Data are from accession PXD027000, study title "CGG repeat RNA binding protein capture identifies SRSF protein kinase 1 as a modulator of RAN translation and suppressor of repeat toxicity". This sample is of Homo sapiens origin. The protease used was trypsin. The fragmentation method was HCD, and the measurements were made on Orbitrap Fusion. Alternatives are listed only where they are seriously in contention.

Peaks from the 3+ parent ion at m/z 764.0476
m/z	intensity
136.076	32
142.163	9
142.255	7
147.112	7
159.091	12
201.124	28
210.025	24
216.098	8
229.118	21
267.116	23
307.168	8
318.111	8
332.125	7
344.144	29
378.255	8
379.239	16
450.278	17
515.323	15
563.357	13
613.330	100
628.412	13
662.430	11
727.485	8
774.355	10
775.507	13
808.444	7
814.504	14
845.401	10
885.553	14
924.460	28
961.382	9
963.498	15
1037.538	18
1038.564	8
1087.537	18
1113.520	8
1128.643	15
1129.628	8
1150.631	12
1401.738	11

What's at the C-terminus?
Lysine, symbol K.

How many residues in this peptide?
It has 20 residues.

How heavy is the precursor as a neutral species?
Result 2289.121 Da; calc: (m/z − 1.00728) × 3.

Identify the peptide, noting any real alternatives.
VEDMAELTC(cam)LNEASVLHNLK(+4)
Reliability: firm, 99%
Lower-ranked matches: n/a

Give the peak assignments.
{"a2+": 201.124, "b2+": 229.118, "int DMA": 318.111, "b3+": 344.144, "y4+": 515.323, "y5+": 628.412, "y6+": 727.485, "y14++": 808.444, "y7+": 814.504, "y8+": 885.553, "y19-NH3++": 1087.537, "y10+": 1128.643, "y12+": 1401.738}

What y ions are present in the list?
y4, y5, y6, y7, y8, y10, y12 and y14.

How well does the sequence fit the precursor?
The theoretical m/z is 764.0500, which gives an error of -3.2 ppm.

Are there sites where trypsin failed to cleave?
No site was missed.

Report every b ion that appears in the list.
b2 and b3.